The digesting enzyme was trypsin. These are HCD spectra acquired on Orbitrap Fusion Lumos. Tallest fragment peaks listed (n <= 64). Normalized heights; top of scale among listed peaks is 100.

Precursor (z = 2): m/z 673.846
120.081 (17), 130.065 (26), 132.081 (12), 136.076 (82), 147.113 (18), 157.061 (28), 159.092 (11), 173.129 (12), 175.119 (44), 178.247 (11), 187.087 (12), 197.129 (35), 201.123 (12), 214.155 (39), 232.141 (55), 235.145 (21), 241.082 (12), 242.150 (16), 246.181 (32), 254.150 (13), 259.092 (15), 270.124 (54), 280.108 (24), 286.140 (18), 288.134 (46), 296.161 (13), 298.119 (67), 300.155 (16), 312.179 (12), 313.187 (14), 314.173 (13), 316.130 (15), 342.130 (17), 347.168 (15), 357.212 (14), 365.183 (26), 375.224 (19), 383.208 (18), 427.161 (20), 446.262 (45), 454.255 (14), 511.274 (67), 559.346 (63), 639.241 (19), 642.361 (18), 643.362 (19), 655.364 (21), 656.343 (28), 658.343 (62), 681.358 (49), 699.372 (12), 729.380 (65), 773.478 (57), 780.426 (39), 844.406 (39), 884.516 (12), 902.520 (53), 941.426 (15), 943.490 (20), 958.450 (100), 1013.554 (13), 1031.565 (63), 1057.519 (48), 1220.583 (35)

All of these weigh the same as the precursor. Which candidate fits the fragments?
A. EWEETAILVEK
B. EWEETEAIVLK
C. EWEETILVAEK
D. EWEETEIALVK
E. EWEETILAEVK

E
Match counts for b and y ions: 6 for A, 5 for B, 7 for C, 6 for D and 9 for E.

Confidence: very strong, 99%
Ions assigned:
147.11: y1
246.18: y2
375.22: y3
446.26: y4
559.35: y5
773.48: y7
902.52: y8
1031.57: y9
316.13: b2
357.21: y3-H2O
884.52: y8-H2O
1013.55: y9-H2O
298.12: b2-H2O
427.16: b3-H2O
288.13: a2
296.16: internal LAE-H2O
300.16: internal AEV
314.17: internal LAE
159.09: imm(W)
Apparently also in the isolation window: QLASLADVYVNDAFGAAHR (3+, m/z 673.34): y1 175.12, b2 242.15, y2 312.18, b3 313.19, y4 454.26, y5 511.27, y6 658.34, b7 699.37, y7 729.38, y8 844.41, y9 958.45, y10 1057.52, y11 1220.58